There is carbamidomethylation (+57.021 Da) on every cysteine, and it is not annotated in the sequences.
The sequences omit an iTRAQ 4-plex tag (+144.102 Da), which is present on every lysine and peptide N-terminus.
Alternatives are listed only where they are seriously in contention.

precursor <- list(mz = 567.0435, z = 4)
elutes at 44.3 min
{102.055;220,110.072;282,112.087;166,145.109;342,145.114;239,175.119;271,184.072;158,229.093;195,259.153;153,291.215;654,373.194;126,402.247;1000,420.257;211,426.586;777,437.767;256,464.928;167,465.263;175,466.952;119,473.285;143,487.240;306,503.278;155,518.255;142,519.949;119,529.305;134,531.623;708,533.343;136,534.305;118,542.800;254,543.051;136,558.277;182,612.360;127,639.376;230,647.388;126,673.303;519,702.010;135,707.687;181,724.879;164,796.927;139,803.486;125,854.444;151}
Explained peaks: y1 (291.215); y2 (420.257); y3 (533.343); y4 (647.388); y5 (803.486); y5^2 (402.247); y7^2 (503.278); y8^2 (639.376); y8^3 (426.586); y9^3 (464.928); y11^2 (796.927); y11^3 (531.623); y12^2 (854.444); b1 (259.153); b2 (373.194); b3 (487.240); b4 (558.277); b5 (673.303); int. NN (229.093); imm. E (102.055); imm. R-NH3 (112.087); whole tag (145.109); y9^3 iso1 (465.263)
Peptide: NNNADAEDKSDRNLEK
Estimated probability: 0.99
Chemical formula: C83[13C]9H153N28[15N]3O35
Calculated monoisotopic mass: 2264.1358 Da
Mass error: +4.0 ppm
Bonds covered: 13 of 15
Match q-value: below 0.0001
Species: Mus musculus

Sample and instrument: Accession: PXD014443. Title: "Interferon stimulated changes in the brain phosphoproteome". Organism: Mus musculus. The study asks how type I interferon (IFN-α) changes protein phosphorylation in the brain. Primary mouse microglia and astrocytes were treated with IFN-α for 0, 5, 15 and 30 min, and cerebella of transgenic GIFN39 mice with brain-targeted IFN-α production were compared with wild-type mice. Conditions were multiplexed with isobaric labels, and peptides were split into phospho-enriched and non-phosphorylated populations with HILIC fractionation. Experimental condition: material: primary astrocytes; extract: singly phosphorylated peptides; fraction: 2. Proteolysis: trypsin. The data come from Q Exactive.